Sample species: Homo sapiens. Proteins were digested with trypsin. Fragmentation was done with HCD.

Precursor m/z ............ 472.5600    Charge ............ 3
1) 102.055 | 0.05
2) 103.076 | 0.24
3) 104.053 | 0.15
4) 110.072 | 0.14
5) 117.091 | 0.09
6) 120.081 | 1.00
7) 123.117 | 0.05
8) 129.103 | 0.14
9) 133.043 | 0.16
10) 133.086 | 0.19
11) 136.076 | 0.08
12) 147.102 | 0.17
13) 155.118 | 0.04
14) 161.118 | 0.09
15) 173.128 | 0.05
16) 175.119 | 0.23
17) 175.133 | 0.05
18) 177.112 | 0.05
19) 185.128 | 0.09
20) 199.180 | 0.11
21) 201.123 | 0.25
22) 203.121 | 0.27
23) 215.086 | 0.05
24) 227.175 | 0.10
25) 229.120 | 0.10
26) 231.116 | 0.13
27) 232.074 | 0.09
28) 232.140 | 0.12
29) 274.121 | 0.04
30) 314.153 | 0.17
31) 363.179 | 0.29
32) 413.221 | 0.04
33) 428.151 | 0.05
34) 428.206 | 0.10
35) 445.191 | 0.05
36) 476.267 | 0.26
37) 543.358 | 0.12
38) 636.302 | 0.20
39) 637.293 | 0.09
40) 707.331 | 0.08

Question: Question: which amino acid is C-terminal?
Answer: R, arginine.

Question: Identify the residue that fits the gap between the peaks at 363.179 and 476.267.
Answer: The gap equals 113.088 and corresponds to leucine or isoleucine (L/I), which has a residue mass of 113.084.

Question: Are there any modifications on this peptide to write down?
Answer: The answer is yes: carbamidomethylation on C8.

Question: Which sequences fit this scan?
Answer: MVMTVFAC[Carbamidomethyl]LMGR [0.99]

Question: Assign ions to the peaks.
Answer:
- 175.12: y1
- 232.14: y2
- 363.18: y3
- 476.27: y4
- 636.30: y5
- 707.33: y6
- 231.12: b2
- 445.19: b4-H2O
- 203.12: a2
- 173.13: int(TV-CO)
- 201.12: int(TV)
- 232.07: int(AC[Carbamidomethyl])
- 274.12: int(C[Carbamidomethyl]L)
- 104.05: imm. M
- 120.08: imm. F
- 133.04: imm. C(cam)